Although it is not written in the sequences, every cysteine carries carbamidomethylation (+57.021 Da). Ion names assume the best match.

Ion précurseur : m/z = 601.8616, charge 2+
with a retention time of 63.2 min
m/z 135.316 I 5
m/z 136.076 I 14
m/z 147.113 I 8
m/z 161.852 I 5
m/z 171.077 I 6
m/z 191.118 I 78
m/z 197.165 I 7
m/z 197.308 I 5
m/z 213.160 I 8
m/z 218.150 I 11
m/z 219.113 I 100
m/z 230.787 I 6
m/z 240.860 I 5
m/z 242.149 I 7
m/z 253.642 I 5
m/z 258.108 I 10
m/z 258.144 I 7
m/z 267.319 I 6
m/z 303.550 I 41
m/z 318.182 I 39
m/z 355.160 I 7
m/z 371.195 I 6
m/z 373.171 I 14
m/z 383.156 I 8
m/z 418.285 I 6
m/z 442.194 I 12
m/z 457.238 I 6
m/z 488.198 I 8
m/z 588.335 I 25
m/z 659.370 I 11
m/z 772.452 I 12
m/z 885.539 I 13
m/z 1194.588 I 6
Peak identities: y1+ +K = 147.113, y2+ +A = 218.150, y5+ +LQE = 588.335, y6+ +A = 659.370, y7+ +I = 772.452, y8+ +L = 885.539, b2+ +AF = 219.113, b3+ +V = 318.182, y4-H2O+ = 457.238, a2+ = 191.118, int. VL = 213.160, int. LQ = 242.149, int. QE = 258.108, int. LQE = 371.195
Possible sequences:
  AFVLIALQEAK (firm, 99%)
Modified residues: none; Formula: C57H95N13O15; Monoisotopic mass: 1201.7071 Da; Share of listed intensity explained: 66%; Bonds covered: 7 of 10; Protein: Complement C3 (C3, A0A9L0RG95); Residues: 1218-1228; Protein's organism: Equus caballus; Cleavage: one end was not made by the enzyme

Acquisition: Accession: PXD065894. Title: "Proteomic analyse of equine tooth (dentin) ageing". Origin (species): Equus caballus. Recorded for this sample: material: dentin. For digestion, trypsin was used. Instrument of acquisition: Q Exactive HF.